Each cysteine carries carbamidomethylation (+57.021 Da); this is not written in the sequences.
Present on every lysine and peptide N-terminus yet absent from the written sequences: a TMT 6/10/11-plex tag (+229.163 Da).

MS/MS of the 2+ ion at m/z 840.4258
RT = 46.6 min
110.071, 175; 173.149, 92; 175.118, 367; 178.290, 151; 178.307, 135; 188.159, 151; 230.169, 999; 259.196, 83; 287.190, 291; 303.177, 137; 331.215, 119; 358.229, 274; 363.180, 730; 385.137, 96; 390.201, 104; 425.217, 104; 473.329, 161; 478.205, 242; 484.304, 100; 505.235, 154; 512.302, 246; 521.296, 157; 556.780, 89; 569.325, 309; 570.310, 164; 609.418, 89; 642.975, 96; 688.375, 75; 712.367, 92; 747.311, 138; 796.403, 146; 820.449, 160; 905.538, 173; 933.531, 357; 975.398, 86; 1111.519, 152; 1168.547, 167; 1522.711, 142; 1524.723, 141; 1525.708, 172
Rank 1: GPQGPPGLPGDDGMR
Estimated probability: 0.90
PTMs: only the fixed ones
Chemical formula: C68[13C]4H115N20[15N]O23S
Precursor error: +4.2 ppm
Explained intensity: 59%
Bonds covered: 8 of 14
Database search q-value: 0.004
Precursor neutral mass: 1678.837 Da
Order not shown by the fragments: P2-Q3, P5-G7, P9-D11, G13-M14
Annotated peaks: 175.12 [y(1)], 363.18 [y(3)], 478.21 [y(4)], 747.31 [y(7)], 1111.52 [y(11)], 1168.55 [y(12)], 287.19 [b(1)], 512.30 [b(3)], 569.33 [b(4)], 820.45 [b(7)], 933.53 [b(8)], 259.20 [a(1)], 484.30 [a(3)], 905.54 [a(8)], 385.14 [int. PGDD], 230.17 [cleaved tag]

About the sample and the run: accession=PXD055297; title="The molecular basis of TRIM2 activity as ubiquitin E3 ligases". Species in the dataset: Homo sapiens and Mus musculus. The sample: method: TMT isobaric labelling, high pH reversed-phase fractionation, nanoLC-MS/MS DDA; fraction: fraction 7. The protease used was trypsin. Fragmentation by HCD.